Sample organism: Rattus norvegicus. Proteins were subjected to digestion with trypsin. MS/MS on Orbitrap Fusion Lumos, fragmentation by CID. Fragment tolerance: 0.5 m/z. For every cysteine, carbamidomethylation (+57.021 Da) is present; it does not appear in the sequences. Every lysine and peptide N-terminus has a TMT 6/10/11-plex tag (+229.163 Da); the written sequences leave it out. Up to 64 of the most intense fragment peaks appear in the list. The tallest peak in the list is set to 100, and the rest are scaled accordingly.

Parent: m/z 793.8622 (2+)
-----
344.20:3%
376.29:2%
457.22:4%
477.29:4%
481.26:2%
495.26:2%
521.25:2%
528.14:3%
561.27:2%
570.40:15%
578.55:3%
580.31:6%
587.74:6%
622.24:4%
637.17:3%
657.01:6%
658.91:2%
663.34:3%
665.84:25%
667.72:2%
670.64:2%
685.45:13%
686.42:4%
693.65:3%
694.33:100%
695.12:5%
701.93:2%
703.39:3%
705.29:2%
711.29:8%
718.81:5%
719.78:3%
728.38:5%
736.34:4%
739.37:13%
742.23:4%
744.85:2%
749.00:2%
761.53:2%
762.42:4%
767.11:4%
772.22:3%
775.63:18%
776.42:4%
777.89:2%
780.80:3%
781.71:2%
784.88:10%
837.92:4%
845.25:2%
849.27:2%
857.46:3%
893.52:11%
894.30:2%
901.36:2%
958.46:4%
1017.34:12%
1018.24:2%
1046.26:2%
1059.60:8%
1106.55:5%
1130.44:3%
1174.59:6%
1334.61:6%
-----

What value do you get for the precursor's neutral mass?
1585.710 Da, the result of (m/z minus 1.00728) times 2.

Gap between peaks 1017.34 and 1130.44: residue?
The interval measures 113.10 and matches leucine or isoleucine (L/I), residue mass 113.08.

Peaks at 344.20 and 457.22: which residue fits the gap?
For a gap of 113.02, the match is leucine or isoleucine (L/I), with residue mass 113.08.

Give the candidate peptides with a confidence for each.
- NLLGDDTTDCSF 0.99

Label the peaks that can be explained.
- b1, 344.20
- b2, 457.22
- y4, 528.14
- b3, 570.40
- precursor-H2O^2+, 784.88
- y7, 845.25
- b6, 857.46
- b7, 958.46
- y9, 1017.34
- y9 M+1, 1018.24
- b8, 1059.60
- y10, 1130.44
- b9, 1174.59
- b10, 1334.61